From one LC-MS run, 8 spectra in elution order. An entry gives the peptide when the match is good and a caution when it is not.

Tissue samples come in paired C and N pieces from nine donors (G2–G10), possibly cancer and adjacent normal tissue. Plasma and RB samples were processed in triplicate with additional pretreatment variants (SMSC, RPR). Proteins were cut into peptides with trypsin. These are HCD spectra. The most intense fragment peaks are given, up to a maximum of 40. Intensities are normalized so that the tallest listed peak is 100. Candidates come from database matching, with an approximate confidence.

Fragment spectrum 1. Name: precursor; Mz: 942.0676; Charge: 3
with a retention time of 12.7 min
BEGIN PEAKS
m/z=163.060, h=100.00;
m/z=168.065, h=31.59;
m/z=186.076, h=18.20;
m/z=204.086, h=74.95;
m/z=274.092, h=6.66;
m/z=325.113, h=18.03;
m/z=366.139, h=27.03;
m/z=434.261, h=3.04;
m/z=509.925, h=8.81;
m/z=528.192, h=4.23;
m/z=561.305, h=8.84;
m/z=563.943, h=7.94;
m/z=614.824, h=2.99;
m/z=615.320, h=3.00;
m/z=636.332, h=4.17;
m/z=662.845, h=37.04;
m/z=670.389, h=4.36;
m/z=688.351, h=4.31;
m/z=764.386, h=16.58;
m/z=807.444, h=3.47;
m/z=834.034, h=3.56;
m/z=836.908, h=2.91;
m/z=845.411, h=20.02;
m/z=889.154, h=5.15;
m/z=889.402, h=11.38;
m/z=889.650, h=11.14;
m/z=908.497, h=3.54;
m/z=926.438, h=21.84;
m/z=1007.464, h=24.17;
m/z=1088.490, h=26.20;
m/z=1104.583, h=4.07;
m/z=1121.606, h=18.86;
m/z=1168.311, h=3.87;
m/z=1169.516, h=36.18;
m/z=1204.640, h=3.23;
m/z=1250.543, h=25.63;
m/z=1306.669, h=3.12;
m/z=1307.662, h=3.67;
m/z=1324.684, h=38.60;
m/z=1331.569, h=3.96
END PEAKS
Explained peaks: y4+ = 434.261, y6+ = 670.389, y7+ = 807.444, y8+ = 908.497, b6+ = 688.351, HexNAc-2H2O oxonium = 168.065, HexNAc-H2O oxonium = 186.076, HexNAc oxonium = 204.086, HexHexNAc oxonium = 366.139, Y2+++ = 509.925, Hex2HexNAc oxonium = 528.192, Y0++ = 561.305, Y3+++ = 563.943, Y1++ = 662.845, Y2++ = 764.386, Y3++ = 845.411, Y4++ = 926.438, Y5++ = 1007.464, Y0+ = 1121.606, Y1+ = 1324.684
Putative peptide: NVTHHVSVTK, glycosylated (about 1703 Da of glycan, composition uncertain)
Match confidence: probable, 90%
Other candidates: none
Neutral mass: 2823.181 Da

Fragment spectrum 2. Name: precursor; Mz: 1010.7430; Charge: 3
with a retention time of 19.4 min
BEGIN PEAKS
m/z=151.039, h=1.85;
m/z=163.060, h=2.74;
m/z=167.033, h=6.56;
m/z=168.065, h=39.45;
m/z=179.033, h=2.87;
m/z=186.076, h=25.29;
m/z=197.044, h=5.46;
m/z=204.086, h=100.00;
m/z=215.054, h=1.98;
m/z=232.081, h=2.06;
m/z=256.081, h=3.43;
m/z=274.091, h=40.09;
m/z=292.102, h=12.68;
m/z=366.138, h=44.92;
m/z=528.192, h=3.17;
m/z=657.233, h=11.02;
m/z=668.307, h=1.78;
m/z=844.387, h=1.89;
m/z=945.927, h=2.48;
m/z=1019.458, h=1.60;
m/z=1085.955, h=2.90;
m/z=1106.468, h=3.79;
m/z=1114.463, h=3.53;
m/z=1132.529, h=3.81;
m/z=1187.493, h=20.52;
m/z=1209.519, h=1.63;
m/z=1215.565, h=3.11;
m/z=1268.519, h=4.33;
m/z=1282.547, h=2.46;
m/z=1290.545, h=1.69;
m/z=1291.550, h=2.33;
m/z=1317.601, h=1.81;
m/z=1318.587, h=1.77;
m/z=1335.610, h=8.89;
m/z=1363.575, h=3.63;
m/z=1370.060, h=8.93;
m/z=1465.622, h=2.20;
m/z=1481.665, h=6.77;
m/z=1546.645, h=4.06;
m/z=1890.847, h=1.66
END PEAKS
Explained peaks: none made
Putative peptide: no reliable match
Neutral mass: 3029.207 Da

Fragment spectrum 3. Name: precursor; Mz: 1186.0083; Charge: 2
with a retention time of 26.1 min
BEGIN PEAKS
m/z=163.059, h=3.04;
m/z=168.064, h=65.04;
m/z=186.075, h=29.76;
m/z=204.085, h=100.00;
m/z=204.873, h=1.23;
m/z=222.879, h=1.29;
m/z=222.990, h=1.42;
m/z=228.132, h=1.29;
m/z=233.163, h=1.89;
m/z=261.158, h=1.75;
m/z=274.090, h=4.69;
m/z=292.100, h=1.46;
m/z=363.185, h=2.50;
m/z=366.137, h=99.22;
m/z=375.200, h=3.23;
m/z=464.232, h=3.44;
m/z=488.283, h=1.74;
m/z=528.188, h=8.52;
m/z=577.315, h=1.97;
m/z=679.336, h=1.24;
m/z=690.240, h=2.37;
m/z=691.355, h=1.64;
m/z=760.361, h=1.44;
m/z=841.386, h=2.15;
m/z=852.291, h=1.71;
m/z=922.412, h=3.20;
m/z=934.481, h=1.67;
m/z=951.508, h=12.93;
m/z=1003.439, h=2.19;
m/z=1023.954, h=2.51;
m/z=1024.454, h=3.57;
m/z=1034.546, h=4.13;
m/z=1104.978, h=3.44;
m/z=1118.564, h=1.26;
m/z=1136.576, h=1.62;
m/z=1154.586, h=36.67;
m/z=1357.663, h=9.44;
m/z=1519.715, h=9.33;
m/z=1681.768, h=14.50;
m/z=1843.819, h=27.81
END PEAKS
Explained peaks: y3+ = 363.185, y4+ = 464.232, y5+ = 577.315, y6+ = 691.355, b2+ = 261.158, b3+ = 375.200, b4+ = 488.283, a2+ = 233.163, HexNAc-2H2O oxonium = 168.064, HexNAc-H2O oxonium = 186.075, HexNAc oxonium = 204.085, HexHexNAc oxonium = 366.137, Hex2HexNAc oxonium = 528.188, Y2++ = 679.336, Y3++ = 760.361, Y4++ = 841.386, Y5++ = 922.412, Y0+ = 951.508, Y1+ = 1154.586, Y2+ = 1357.663, Y3+ = 1519.715, Y4+ = 1681.768, Y5+ = 1843.819, internal-LN = 228.132
Putative peptide: FLNLTSEK plus an N-glycan near 1419 Da; its composition is open
Match confidence: probable, 90%
Other candidates: none
Neutral mass: 2370.002 Da

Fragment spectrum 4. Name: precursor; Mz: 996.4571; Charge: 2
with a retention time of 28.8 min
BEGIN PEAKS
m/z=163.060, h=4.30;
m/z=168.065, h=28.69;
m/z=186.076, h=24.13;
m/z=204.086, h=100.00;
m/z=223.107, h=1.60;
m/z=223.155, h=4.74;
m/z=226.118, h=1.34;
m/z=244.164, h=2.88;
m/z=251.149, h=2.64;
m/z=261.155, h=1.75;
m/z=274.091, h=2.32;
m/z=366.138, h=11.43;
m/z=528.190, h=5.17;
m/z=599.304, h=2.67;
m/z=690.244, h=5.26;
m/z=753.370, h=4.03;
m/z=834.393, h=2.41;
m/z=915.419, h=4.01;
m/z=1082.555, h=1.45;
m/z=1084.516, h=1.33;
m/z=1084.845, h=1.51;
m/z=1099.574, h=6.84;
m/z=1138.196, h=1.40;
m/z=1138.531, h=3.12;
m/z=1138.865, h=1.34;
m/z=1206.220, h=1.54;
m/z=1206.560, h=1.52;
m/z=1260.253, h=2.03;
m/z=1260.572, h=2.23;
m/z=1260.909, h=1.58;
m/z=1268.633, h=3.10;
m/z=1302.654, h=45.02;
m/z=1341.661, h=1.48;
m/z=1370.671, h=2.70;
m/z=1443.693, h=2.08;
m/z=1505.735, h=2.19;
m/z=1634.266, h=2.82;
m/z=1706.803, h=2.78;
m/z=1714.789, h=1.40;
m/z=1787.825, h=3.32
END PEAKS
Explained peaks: none made
Putative peptide: none found
Neutral mass: 1990.900 Da

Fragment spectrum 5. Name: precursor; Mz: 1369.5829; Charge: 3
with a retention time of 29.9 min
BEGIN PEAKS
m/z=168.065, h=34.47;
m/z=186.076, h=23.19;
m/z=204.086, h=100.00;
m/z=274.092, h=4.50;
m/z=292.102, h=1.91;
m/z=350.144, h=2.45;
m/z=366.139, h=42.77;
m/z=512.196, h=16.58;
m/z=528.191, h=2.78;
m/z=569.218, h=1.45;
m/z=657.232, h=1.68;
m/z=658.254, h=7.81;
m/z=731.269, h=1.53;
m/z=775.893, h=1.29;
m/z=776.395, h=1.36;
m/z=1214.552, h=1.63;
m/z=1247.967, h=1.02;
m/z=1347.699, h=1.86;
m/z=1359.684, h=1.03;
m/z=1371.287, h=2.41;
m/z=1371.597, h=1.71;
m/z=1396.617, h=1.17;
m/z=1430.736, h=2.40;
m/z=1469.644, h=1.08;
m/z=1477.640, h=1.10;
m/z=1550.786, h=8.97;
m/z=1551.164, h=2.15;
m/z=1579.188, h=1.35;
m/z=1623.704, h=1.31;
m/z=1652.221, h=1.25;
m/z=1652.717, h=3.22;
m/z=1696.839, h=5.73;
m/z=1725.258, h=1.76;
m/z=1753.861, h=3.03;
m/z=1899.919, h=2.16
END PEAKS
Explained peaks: none made
Putative peptide: unknown
Neutral mass: 4105.727 Da

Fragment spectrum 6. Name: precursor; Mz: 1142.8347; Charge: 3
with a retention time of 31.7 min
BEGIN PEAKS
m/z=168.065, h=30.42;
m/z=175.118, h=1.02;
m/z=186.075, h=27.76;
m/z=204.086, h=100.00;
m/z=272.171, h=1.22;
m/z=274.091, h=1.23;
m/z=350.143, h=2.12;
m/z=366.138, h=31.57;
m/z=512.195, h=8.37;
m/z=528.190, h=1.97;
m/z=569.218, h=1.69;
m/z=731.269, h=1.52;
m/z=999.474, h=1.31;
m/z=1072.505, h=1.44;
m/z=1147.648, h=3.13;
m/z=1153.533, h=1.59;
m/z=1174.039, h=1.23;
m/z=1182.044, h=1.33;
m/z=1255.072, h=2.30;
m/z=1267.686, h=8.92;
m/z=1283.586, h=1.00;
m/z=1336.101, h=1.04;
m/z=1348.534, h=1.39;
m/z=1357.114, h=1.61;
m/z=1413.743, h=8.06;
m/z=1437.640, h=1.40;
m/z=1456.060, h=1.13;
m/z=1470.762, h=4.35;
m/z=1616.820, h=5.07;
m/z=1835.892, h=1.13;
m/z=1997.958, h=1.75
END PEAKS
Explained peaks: none made
Putative peptide: unknown
Neutral mass: 3425.482 Da

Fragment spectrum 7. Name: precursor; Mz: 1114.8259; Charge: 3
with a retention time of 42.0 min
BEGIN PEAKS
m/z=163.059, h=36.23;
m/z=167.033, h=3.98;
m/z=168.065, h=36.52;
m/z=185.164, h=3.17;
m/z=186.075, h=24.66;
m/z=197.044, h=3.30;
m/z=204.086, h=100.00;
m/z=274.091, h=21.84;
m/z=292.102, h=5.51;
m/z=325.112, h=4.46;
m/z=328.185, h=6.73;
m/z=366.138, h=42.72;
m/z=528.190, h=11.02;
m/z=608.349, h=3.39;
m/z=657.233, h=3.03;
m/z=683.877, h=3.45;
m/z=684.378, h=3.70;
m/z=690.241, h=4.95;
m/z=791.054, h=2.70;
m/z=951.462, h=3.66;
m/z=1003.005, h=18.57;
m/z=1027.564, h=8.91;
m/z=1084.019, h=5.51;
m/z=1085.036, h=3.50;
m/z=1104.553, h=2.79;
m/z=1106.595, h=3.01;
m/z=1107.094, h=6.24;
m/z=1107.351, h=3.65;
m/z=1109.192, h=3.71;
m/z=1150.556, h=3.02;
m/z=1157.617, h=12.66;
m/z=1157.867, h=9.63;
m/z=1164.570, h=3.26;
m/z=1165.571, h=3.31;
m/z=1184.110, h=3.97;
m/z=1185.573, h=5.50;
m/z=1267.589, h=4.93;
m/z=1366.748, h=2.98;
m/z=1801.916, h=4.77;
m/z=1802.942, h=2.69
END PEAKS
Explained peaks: none made
Putative peptide: no reliable match
Neutral mass: 3341.456 Da

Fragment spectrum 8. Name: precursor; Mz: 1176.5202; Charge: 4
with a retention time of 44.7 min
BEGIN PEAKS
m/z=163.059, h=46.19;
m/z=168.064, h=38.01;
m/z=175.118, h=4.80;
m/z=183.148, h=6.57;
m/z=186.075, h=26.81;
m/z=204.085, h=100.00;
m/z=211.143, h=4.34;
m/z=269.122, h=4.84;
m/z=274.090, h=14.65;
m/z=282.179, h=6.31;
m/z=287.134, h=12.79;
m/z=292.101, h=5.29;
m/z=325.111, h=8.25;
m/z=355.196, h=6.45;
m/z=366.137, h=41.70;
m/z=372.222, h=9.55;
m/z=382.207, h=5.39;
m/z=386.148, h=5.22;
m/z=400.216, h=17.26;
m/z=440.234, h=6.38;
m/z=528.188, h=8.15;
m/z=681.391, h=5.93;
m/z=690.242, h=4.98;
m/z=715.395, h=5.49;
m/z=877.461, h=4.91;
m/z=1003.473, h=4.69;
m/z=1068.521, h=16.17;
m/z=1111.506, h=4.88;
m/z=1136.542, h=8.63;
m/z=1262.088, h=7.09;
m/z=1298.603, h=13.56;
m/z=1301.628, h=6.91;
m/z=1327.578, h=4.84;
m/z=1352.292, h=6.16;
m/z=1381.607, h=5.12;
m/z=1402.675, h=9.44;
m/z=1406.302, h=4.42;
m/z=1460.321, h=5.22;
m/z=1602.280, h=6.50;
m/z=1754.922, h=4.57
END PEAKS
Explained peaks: none made
Putative peptide: none found
Neutral mass: 4702.052 Da